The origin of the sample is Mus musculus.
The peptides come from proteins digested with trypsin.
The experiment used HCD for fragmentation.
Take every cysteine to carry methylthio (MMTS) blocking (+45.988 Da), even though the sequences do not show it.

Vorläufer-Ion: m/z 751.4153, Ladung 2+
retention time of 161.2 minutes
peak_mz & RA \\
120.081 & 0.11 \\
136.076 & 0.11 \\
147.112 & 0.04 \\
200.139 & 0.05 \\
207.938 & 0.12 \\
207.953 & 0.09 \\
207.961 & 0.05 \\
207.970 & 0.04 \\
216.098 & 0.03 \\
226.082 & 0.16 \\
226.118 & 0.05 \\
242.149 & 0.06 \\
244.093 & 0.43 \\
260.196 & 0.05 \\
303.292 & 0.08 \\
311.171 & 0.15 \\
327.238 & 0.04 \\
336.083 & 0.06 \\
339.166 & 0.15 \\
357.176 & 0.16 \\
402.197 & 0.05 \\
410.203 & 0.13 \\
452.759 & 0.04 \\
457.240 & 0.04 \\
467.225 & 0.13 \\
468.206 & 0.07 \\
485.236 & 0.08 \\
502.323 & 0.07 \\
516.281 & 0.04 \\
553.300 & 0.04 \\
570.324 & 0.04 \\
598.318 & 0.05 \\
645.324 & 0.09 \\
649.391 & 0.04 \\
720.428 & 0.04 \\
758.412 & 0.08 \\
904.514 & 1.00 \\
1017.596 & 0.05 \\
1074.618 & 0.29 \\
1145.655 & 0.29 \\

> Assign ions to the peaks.
147.112 = y1, 260.196 = y2, 502.323 = y4, 649.391 = y5, 720.428 = y6, 904.514 = y8, 452.759 = y8^2+, 1017.596 = y9, 1074.618 = y10, 1145.655 = y11, 244.093 = b2, 357.176 = b3, 485.236 = b5, 598.318 = b6, 226.082 = b2-18, 339.166 = b3-18, 410.203 = b4-18, 467.225 = b5-18, 468.206 = b5-17, 216.098 = a2, 457.240 = a5, 570.324 = a6, 242.149 = int(IAG), 516.281 = int(PSAFL), 645.324 = int(PSAFLE), 120.081 = F immonium

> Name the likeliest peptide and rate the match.
* ENIAGIPSAFLELK	99%

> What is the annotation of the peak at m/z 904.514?
m/z: 904.514 | Ion: y8 | Description: the last 8 residues (PSAFLELK), charge 1+

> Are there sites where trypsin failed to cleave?
No.